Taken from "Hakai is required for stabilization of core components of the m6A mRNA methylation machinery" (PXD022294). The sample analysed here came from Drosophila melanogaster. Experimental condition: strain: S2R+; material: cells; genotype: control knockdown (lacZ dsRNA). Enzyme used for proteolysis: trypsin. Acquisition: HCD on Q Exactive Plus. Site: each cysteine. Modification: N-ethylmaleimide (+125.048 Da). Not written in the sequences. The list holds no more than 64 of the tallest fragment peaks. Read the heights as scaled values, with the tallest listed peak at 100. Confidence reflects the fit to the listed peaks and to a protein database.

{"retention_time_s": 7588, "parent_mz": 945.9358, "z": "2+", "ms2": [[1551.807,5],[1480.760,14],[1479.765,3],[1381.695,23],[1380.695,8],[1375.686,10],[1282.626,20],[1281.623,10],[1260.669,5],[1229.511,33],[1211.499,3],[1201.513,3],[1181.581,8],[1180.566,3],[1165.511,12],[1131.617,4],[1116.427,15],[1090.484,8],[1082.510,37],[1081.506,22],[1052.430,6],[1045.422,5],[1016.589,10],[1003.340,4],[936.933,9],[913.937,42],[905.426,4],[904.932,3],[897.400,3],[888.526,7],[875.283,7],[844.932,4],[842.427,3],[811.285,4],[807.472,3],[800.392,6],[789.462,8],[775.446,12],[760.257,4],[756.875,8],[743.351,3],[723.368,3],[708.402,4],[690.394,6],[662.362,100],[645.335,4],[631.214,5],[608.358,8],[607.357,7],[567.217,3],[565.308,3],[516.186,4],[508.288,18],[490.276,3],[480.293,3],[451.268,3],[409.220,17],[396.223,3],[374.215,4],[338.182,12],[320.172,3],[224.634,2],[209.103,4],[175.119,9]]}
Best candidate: SGM[+15.9949]SHDEDQLIPNLYR (confidence 0.99)
Mods: oxidation on M3; Chemical formula: C79H123N23O29S; Calculated monoisotopic mass: 1889.8578 Da; Cleavages seen: 13 of 15
Peak assignments:
175.119,y1
320.172,y2-H2O
338.182,y2
451.268,y3
516.186,b5
565.308,y4
567.217,b6-CH4SO
631.214,b6
645.335,y5-NH3
662.362,y5
756.875,y12++
760.257,b7
775.446,y6
800.392,y13++
811.285,b8-CH4SO
875.283,b8
888.526,y7
913.937,precursor-CH4SO++
936.933,precursor-H2O++
1003.340,b9
1016.589,y8
1052.430,b10-CH4SO
1116.427,b10
1131.617,y9
1165.511,b11-CH4SO
1201.513,a11
1211.499,b11-H2O
1229.511,b11
1260.669,y10
1375.686,y11